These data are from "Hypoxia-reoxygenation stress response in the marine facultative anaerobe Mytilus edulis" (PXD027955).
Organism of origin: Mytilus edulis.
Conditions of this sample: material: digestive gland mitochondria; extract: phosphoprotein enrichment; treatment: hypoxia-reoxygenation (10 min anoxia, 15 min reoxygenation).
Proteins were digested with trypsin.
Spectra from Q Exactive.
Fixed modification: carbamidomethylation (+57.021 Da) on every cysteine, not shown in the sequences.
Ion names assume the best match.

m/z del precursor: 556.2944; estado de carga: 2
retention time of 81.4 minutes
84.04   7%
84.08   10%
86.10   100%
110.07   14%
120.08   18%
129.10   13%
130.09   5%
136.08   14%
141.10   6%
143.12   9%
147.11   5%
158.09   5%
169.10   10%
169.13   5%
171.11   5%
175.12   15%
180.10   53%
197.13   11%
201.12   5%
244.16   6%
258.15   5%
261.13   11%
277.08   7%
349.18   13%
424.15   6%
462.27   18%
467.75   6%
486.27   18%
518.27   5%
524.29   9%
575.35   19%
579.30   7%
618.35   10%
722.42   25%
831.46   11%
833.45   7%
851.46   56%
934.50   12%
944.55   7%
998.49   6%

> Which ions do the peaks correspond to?
- 84.04: imm E-H2O
- 86.10: imm L/I
- 120.08: imm F
- 158.09: y1-NH3
- 175.12: y1
- 197.13: b2-CH4SO
- 201.12: int LS
- 261.13: b2
- 277.08: int M[+15.9949]E
- 349.18: y3
- 424.15: int M[+15.9949]EF
- 462.27: y4
- 524.29: p-CH4SO 2+
- 575.35: y5
- 722.42: y6
- 833.45: y7-H2O
- 851.46: y7
- 934.50: y8-CH4SO
- 998.49: y8

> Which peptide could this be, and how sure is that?
IM[+15.9949]EFLLSSR
P(correct): 99%

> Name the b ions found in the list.
b2.

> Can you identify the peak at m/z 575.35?
m/z 575.35 = y5; the last 5 residues (LLSSR), charge 1+.